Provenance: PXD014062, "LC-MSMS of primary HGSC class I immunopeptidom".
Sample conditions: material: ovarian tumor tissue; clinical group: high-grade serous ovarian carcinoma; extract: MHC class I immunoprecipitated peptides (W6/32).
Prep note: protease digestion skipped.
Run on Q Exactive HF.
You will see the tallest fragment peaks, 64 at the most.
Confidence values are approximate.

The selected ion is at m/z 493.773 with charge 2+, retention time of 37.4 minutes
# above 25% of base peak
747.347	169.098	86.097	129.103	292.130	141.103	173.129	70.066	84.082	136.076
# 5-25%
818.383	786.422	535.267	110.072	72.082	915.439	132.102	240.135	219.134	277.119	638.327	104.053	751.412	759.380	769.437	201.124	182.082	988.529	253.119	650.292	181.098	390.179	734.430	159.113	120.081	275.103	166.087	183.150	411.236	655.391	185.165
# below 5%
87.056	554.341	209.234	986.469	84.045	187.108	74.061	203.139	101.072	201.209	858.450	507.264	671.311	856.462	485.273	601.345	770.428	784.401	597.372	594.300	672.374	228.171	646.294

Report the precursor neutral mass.
M = (m/z − 1.00728) × 2 = 985.531 Da.

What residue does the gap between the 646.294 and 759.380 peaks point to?
The separation is 113.086, consistent with leucine or isoleucine (L/I) at residue mass 113.084.

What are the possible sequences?
KVINAAHSF, near certain

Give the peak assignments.
166.087 is y1, 253.119 is y2, 390.179 is y3, 646.294 is y6, 759.380 is y7, 858.450 is y8, 228.171 is b2, 597.372 is b6, 734.430 is b7, 411.236 is b8++, 72.082 is Imm-V, 84.082 is Imm-K-NH3, 86.097 is Imm-L/I, 87.056 is Imm-N, 110.072 is Imm-H, 120.081 is Imm-F

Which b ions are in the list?
b2, b6, b7 and b8.